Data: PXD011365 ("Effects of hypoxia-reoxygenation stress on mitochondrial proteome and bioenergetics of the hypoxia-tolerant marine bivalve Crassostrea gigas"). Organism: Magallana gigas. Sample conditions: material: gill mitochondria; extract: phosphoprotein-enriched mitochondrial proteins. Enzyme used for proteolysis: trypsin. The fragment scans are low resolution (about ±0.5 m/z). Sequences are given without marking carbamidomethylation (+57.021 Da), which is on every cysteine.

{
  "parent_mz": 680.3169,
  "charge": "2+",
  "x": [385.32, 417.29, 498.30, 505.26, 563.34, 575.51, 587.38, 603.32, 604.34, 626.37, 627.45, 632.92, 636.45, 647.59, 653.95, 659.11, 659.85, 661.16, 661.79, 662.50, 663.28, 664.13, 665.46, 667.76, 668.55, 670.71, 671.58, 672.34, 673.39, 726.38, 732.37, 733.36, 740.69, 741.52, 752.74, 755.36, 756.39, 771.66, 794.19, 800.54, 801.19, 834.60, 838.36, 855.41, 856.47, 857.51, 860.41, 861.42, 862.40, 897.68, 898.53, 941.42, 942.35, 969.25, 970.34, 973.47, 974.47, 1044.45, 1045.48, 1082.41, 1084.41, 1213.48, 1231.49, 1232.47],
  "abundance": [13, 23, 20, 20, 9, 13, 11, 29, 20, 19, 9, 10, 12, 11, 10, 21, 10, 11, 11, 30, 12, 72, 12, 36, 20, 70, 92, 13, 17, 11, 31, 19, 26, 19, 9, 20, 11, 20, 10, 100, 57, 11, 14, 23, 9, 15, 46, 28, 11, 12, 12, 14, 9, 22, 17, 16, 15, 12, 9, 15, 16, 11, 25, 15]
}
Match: KFNDEYGDIMK, probability 0.99
Chemical formula: C60H90N14O20S
Monoisotopic mass: 1358.6177 Da
Mass error: +1.2 ppm
Intensity explained: 21%
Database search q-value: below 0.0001
Protein: Cytochrome P450 10 (CGI_10008972, K1Q0Z9)
Position in protein: 88-98
Taxon: Magallana gigas
Peaks accounted for: 563.34 is y5+; 726.38 is y6+; 855.41 is y7+; 1084.41 is y9+; 1231.49 is y10+; 505.26 is b4+; 969.25 is b8+; 1082.41 is b9+; 1213.48 is b10+; 838.36 is y7-NH3+; 671.58 is prec-H2O++; 856.47 is y7+ 13C; 1232.47 is y10+ 13C